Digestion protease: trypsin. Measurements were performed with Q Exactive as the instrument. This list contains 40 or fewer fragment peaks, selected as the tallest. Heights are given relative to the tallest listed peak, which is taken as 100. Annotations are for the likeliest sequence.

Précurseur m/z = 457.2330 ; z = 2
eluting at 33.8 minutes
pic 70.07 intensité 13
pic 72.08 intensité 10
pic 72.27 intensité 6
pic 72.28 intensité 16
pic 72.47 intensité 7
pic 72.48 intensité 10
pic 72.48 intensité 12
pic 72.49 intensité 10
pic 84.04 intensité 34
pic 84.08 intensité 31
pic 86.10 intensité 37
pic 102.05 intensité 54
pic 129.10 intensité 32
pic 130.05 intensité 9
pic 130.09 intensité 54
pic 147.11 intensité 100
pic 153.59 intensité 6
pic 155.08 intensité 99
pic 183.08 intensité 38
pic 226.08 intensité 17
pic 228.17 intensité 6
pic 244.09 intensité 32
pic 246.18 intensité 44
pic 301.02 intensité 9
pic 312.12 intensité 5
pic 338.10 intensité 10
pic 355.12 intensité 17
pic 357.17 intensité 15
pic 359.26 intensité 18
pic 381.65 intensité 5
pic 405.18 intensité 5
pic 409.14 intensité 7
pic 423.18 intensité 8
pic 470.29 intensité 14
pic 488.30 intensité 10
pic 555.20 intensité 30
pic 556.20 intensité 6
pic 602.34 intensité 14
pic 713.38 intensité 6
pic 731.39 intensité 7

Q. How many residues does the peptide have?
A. 8 residues long.

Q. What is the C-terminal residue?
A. Lysine, K.

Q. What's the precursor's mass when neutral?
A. First m/z − 1.00728, then × 2: 912.451 Da.

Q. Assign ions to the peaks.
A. [(72.08, "imm. V"), (84.04, "a1"), (84.08, "imm. K-NH3"), (86.10, "imm. L/I"), (102.05, "imm. E"), (129.10, "y1-H2O"), (130.09, "y1-NH3"), (147.11, "y1"), (155.08, "a2"), (183.08, "b2"), (226.08, "int. EN-H2O"), (228.17, "y2-H2O"), (244.09, "int. EN"), (246.18, "y2"), (312.12, "b3"), (357.17, "int. NEL"), (359.26, "y3"), (409.14, "b4-NH3"), (470.29, "y4-H2O"), (488.30, "y4"), (555.20, "b5"), (602.34, "y5"), (713.38, "y6-H2O"), (731.39, "y6")]

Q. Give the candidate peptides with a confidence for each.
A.
#1 (pyro)-QAENELVK (prob. 0.99)

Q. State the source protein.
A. Putative Acriflavine resistance protein A (NITMOv2_2411, A0A0K2GCZ0), residues 162 to 169.

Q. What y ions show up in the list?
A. y1, y2, y3, y4, y5 and y6.